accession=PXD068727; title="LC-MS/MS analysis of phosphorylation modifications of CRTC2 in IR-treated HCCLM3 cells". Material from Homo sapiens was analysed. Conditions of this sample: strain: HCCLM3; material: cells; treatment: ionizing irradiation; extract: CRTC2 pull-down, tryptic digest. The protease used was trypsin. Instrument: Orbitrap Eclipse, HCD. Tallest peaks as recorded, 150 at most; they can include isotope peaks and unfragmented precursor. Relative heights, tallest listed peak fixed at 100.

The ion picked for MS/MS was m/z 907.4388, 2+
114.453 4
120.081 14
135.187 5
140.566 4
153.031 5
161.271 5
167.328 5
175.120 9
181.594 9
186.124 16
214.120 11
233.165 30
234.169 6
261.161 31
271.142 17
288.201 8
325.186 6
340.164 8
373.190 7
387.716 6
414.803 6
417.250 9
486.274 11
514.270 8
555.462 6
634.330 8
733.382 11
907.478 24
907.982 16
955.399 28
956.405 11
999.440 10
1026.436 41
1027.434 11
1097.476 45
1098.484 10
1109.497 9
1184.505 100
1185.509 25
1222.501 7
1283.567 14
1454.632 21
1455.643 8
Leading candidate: IFVGNVSAAC(cys)TSQELR [high, 90%]
Modifications: cysteinylation on C10; Chemical formula: C75H124N22O26S2; Precursor error: +7.3 ppm; Explained intensity: 75%; Cleavages seen: 11 of 15; Measured neutral mass: 1812.863 Da
Assigned peaks:
* 120.081 = imm F
* 175.120 = y1
* 186.124 = NV-CO internal
* 214.120 = NV internal
* 233.165 = a2
* 234.169 = a2 M+1
* 261.161 = b2
* 271.142 = VGN internal
* 288.201 = y2
* 417.250 = b4
* 514.270 = b5-NH3
* 733.382 = y6
* 955.399 = y7
* 956.405 = y7 M+1
* 1026.436 = y8
* 1027.434 = y8 M+1
* 1097.476 = y9
* 1098.484 = y9 M+1
* 1184.505 = y10
* 1185.509 = y10 M+1
* 1283.567 = y11
* 1454.632 = y13
* 1455.643 = y13 M+1